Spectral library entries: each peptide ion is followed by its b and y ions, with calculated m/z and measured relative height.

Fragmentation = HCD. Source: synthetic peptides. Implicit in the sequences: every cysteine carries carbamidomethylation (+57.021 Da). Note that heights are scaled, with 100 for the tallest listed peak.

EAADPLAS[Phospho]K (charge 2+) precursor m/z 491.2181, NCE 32
781.349 13 [y(7)]
710.312 12 [y(6)]
668.325 29 [b(7)]
595.285 100 [y(5)]
498.232 8 [y(4)]
385.148 9 [y(3)]
314.111 13 [y(2)]
298.146 7 [y(5)²⁺]
272.124 2 [b(3)]
201.087 25 [b(2)]
147.113 29 [y(1)]

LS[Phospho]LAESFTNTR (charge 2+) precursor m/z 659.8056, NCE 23
1205.520 5 [y(10)]
1038.521 20 [y(9)]
925.437 61 [y(8)]
854.400 89 [y(7)]
725.358 100 [y(6)]
638.326 40 [y(5)]
594.253 16 [b(5)]
519.764 4 [y(9)²⁺]
491.257 32 [y(4)]
465.211 22 [b(4)]
394.174 9 [b(3)]
390.210 12 [y(3)]
281.090 20 [b(2)]
276.167 10 [y(2)]
175.119 5 [y(1)]

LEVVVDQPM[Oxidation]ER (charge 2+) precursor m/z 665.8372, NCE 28
1088.541 13 [y(9)]
989.472 24 [y(8)]
890.404 42 [y(7)]
791.335 37 [y(6)]
783.425 1 [b(7)]
676.308 23 [y(5)]
655.366 2 [b(6)]
548.250 29 [y(4)]
544.774 5 [y(9)²⁺]
540.339 4 [b(5)]
495.240 3 [y(8)²⁺]
445.705 5 [y(7)²⁺]
441.271 28 [b(4)]
342.202 70 [b(3)]
304.162 1 [y(2)]
243.134 100 [b(2)]
175.119 3 [y(1)]

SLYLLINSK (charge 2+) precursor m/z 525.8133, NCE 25
850.503 100 [y(7)]
687.440 55 [y(6)]
590.355 4 [b(5)]
574.356 63 [y(5)]
482.297 2 [y(8)²⁺]
477.271 11 [b(4)]
461.272 30 [y(4)]
425.755 25 [y(7)²⁺]
364.187 33 [b(3)]
348.188 14 [y(3)]
234.145 4 [y(2)]
201.123 50 [b(2)]

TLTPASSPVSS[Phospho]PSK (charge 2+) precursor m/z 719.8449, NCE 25
1224.551 10 [y(12)]
1123.503 65 [y(11)]
1026.450 8 [y(10)]
955.413 11 [y(9)]
868.381 6 [y(8)]
781.349 10 [y(7)]
658.341 1 [b(7)]
612.779 66 [y(12)²⁺]
585.228 2 [y(5)]
571.309 1 [b(6)]
562.255 100 [y(11)²⁺]
484.277 1 [b(5)]
331.198 3 [y(3)]
316.187 28 [b(3)]
215.139 33 [b(2)]

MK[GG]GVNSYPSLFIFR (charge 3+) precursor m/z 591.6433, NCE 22
1078.499 1 [b(9)]
894.414 38 [b(7)]
879.509 100 [y(7)]
782.456 13 [y(6)]
731.350 40 [b(6)]
695.424 5 [y(5)]
644.318 4 [b(5)]
596.295 1 [b(10)²⁺]
582.340 14 [y(4)]
539.753 2 [b(9)²⁺]
530.276 1 [b(4)]
521.790 4 [y(8)²⁺]
496.237 1 [b(8)²⁺]
447.711 6 [b(7)²⁺]
440.258 84 [y(7)²⁺]
435.271 4 [y(3)]
366.179 7 [b(6)²⁺]
322.187 2 [y(2)]

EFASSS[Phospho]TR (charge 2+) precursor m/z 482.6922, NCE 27
835.335 3 [y(7)]
688.266 82 [y(6)]
617.229 100 [y(5)]
530.197 36 [y(4)]
443.165 15 [y(3)]
418.171 9 [y(7)²⁺]
348.155 4 [b(3)]
344.637 21 [y(6)²⁺]
309.118 16 [y(5)²⁺]
277.118 28 [b(2)]
276.167 25 [y(2)]
265.602 1 [y(4)²⁺]
175.119 9 [y(1)]

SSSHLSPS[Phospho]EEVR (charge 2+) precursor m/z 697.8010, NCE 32
1133.499 4 [y(9)]
996.440 12 [y(8)]
883.356 21 [y(7)]
796.324 4 [y(6)]
610.769 8 [y(10)²⁺]
599.278 63 [b(6)]
567.253 10 [y(9)²⁺]
532.273 9 [y(4)]
512.246 98 [b(5)]
403.230 17 [y(3)]
399.162 100 [b(4)]
274.187 50 [y(2)]
175.119 27 [y(1)]

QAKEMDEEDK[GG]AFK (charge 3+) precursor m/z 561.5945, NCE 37
1355.578 2 [y(10)]
1226.536 3 [y(9)]
1095.495 10 [y(8)]
1076.420 10 [b(9)]
980.468 13 [y(7)]
851.426 34 [y(6)]
832.351 4 [b(7)]
742.340 3 [y(11)²⁺]
722.383 66 [y(5)]
703.308 11 [b(6)]
607.356 50 [y(4)]
588.281 8 [b(5)]
457.241 13 [b(4)]
365.218 84 [y(3)]
352.158 3 [b(6)²⁺]
328.198 3 [b(3)]
294.181 88 [y(2)]
200.103 7 [b(2)]
183.113 3 [y(3)²⁺]
147.113 100 [y(1)]

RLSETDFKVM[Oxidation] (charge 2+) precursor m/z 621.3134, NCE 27
1085.518 1 [y(9)]
1076.573 9 [b(9)]
977.505 55 [b(8)]
849.410 51 [b(7)]
756.360 2 [y(6)]
702.342 75 [b(6)]
655.312 1 [y(5)]
587.315 3 [b(5)]
540.285 37 [y(4)]
538.790 100 [b(9)²⁺]
489.256 7 [b(8)²⁺]
486.267 6 [b(4)]
393.217 10 [y(3)]
357.224 1 [b(3)]
265.122 52 [y(2)]
166.053 26 [y(1)]

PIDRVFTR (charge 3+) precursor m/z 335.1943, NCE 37
522.303 58 [y(4)]
453.761 47 [y(7)²⁺]
423.235 45 [y(3)]
397.219 34 [y(6)²⁺]
339.706 70 [y(5)²⁺]
276.167 19 [y(2)]
175.119 100 [y(1)]

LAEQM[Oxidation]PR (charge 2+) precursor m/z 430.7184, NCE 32
747.345 96 [y(6)]
676.308 100 [y(5)]
547.266 58 [y(4)]
419.207 24 [y(3)]
374.176 1 [y(6)²⁺]
314.171 4 [b(3)]
274.136 3 [y(4)²⁺]
272.172 53 [y(2)]
185.128 63 [b(2)]
175.119 8 [y(1)]